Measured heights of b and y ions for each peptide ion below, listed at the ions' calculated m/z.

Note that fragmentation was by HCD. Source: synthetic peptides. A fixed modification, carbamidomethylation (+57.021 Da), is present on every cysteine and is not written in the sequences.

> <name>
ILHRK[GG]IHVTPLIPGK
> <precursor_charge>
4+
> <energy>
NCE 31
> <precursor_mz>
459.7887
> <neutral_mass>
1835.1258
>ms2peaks
301.187 100.0 y3
711.938 51.0 b11 2+
606.870 36.0 b9 2+
204.134 28.0 y2
506.812 25.0 b7 2+
147.113 18.0 y1
655.396 15.0 b10 2+
414.271 14.0 y4
437.267 12.0 b10 3+
556.346 12.0 b8 2+
624.408 12.0 y6
151.097 10.0 y3 2+
312.708 10.0 y6 2+
404.916 10.0 b9 3+
227.175 4.0 b2
875.557 4.0 b6
364.234 3.0 b3
527.355 3.0 y5
537.326 3.0 y13 3+
575.021 3.0 y14 3+
1111.685 2.0 b8

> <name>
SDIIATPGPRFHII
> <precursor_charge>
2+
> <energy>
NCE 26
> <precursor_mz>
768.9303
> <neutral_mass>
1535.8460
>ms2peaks
936.541 100.0 y8
316.150 40.6 b3
646.841 37.5 b12 2+
1108.626 35.9 y10
703.383 34.4 b13 2+
1037.589 34.4 y9
429.234 20.3 b4
500.271 20.3 b5
601.319 17.2 b6
611.359 14.1 y11 2+
667.901 10.9 y12 2+
468.774 9.4 y8 2+
519.298 7.8 y9 2+
554.817 7.8 y10 2+
1221.710 7.8 y11
1292.675 6.2 b12
839.489 4.7 y7
203.066 3.1 b2
245.186 3.1 y2
782.467 3.1 y6
1155.616 3.1 b11
382.245 1.6 y3

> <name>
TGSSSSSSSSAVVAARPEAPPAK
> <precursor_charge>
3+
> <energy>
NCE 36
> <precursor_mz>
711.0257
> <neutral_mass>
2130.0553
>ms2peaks
412.255 100.0 y4
159.076 79.0 b2
1106.632 72.0 y11
1007.563 64.0 y10
246.108 33.0 b3
1205.700 30.0 y12
315.203 27.0 y3
936.526 26.0 y9
812.936 23.0 y17 2+
856.452 22.0 y18 2+
483.293 21.0 y5
769.420 21.0 y16 2+
147.113 19.0 y1
682.388 19.0 y14 2+
553.819 18.0 y11 2+
1276.737 18.0 y13
709.388 17.0 y7
725.904 16.0 y15 2+
865.489 16.0 y8
899.968 16.0 y19 2+
333.140 13.0 b4
603.354 13.0 y12 2+
638.872 12.0 y13 2+
1363.769 11.0 y14
1450.801 7.0 y15
420.173 6.0 b5
504.285 6.0 y10 2+
943.484 6.0 y20 2+
507.205 5.0 b6
218.150 4.0 y2
594.237 3.0 b7
1015.511 3.0 y22 2+
1537.833 3.0 y16

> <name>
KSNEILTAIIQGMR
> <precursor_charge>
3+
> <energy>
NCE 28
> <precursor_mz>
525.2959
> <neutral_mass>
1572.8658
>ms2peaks
604.324 100.0 y5
491.239 92.0 y4
857.473 75.0 b8
363.181 55.0 y3
970.557 40.0 b9
717.408 34.0 y6
175.119 28.0 y1
572.304 27.0 b5
685.388 25.0 b6
788.445 22.0 y7
302.665 20.0 y5 2+
889.492 16.0 y8
485.782 13.0 b9 2+
393.721 12.0 b7 2+
786.436 12.0 b7
429.240 11.0 b8 2+
359.207 9.0 y6 2+
459.220 8.0 b4
700.384 6.0 b13 2+
1083.641 6.0 b10
306.159 5.0 y2
394.726 5.0 y7 2+
445.250 5.0 y8 2+

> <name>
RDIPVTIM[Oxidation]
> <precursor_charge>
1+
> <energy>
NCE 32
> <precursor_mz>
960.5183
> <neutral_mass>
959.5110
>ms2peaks
795.472 100.0 b7
272.135 76.0 b2
385.219 40.0 b3
682.388 28.0 b6
576.306 23.0 y5
581.341 10.0 b5
166.053 8.0 y1

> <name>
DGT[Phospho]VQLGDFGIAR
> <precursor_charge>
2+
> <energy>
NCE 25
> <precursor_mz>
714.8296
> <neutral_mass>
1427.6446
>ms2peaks
976.521 100.0 y9
735.378 86.0 y7
848.462 75.0 y8
354.070 19.0 b3
563.330 16.0 y5
581.197 16.0 b5
246.156 14.0 y2
416.262 12.0 y4
1075.589 11.0 y10
678.357 10.0 y6
453.138 8.0 b4
488.764 8.0 y9 2+
694.281 6.0 b6
175.119 5.0 y1
538.298 3.0 y10 2+

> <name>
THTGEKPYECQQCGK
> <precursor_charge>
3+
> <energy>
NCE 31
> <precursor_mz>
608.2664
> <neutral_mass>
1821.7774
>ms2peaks
239.114 100.0 b2
792.843 86.0 y13 2+
602.259 82.0 b10 2+
1169.471 50.0 y9
742.319 27.0 y12 2+
585.239 23.0 y9 2+
780.313 21.0 y6
649.287 16.0 y10 2+
909.355 16.0 y7
364.165 13.0 y3
204.134 9.0 y2
340.162 9.0 b3
1072.419 8.0 y8
147.113 6.0 y1
526.226 6.0 b5
492.223 5.0 y4
522.243 5.0 b9 2+
620.282 5.0 y5
666.288 5.0 b11 2+
654.321 4.0 b6

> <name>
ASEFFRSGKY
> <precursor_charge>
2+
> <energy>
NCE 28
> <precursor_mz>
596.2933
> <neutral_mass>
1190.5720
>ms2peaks
560.775 100.0 y9 2+
904.468 83.0 y7
757.399 68.0 y6
517.259 65.0 y8 2+
1033.510 42.0 y8
159.076 38.0 b2
288.119 30.0 b3
610.331 30.0 y5
505.756 29.0 b9 2+
452.737 28.0 y7 2+
1010.505 25.0 b9
182.081 23.0 y1
882.410 22.0 b8
738.357 16.0 b6
435.187 13.0 b4
454.230 12.0 y4
310.176 10.0 y2
1120.542 9.0 y9
825.389 7.0 b7
367.198 4.0 y3
582.256 3.0 b5

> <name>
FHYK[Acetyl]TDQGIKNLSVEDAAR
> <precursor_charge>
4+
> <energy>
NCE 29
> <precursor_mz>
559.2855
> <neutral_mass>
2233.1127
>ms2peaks
561.263 100.0 y5
432.220 59.0 y4
660.331 37.0 y6
317.193 35.0 y3
687.844 29.0 b11 2+
1132.542 24.0 b9
285.135 18.0 b2
744.386 18.0 b12 2+
787.902 18.0 b13 2+
175.119 15.0 y1
246.156 14.0 y2
618.303 12.0 b4
834.378 11.0 b6
636.849 10.0 y12 2+
1019.458 9.0 b8
448.198 7.0 b3
747.363 7.0 y7
330.669 6.0 y6 2+
719.351 6.0 b5
962.437 5.0 b7
525.604 4.0 b13 3+
551.796 4.0 y10 2+
630.822 4.0 b10 2+
837.436 4.0 b14 2+
216.614 2.0 y4 2+
281.135 2.0 y5 2+
360.179 2.0 b5 2+
417.693 2.0 b6 2+
860.447 2.0 y8
974.490 2.0 y9
558.626 1.0 b14 3+
566.775 1.0 b9 2+
1260.637 1.0 b10

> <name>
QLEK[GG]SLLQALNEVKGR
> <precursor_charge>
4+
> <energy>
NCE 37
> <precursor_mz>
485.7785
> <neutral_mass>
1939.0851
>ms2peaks
702.389 100.0 y6
886.510 57.0 y8
815.473 51.0 y7
459.304 49.0 y4
588.346 44.0 y5
360.235 42.0 y3
443.759 34.0 y8 2+
242.150 31.0 b2
232.140 28.0 y2
408.240 27.0 y7 2+
175.119 24.0 y1
351.698 22.0 y6 2+
564.330 19.0 y10 2+
507.788 12.0 y9 2+
443.261 8.0 y12 3+
613.330 8.0 b4
1014.569 8.0 y9
371.193 7.0 b3